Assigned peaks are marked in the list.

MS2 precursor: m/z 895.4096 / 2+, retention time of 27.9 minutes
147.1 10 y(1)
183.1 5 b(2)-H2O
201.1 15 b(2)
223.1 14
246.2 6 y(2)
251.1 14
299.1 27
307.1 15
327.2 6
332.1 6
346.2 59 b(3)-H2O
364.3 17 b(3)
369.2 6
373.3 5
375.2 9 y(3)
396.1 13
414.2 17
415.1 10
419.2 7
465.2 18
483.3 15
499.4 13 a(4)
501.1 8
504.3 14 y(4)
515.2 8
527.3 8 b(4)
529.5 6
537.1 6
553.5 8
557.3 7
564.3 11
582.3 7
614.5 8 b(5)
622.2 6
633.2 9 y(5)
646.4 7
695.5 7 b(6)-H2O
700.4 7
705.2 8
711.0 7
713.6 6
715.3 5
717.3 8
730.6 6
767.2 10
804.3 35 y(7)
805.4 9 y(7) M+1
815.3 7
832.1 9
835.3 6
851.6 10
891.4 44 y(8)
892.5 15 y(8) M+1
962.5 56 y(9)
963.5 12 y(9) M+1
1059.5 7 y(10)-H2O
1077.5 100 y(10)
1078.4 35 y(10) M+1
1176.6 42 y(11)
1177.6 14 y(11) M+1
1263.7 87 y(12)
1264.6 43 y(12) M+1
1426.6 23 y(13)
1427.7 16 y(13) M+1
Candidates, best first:
1. ISYYSVDASGNEEEVK, 99%
Molecular formula: C77H116N18O31
Monoisotopic mass: 1788.8054 Da
Error: -0.4 ppm
Explained intensity: 68%
Protein match: Fibronectin type III domain protein (Ccel_0648, B8I7A5)
Protein's organism: Ruminiclostridium cellulolyticum

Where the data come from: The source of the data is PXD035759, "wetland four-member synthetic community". Recorded for this sample: organism: Ruminiclostridium cellulolyticum + Desulfovibrio vulgaris + Methanospirillum hungatei + Methanosaeta concilii; strain: H10 + Hildenborough + JF-1 + GP6; material: cells (quad-culture cell pellet); medium: modified VM medium with 10 g/L cellulose. Enzyme: trypsin. Acquisition details: instrument LTQ Orbitrap Elite, fragmentation HCD. Fragment m/z values are accurate only to about 0.5.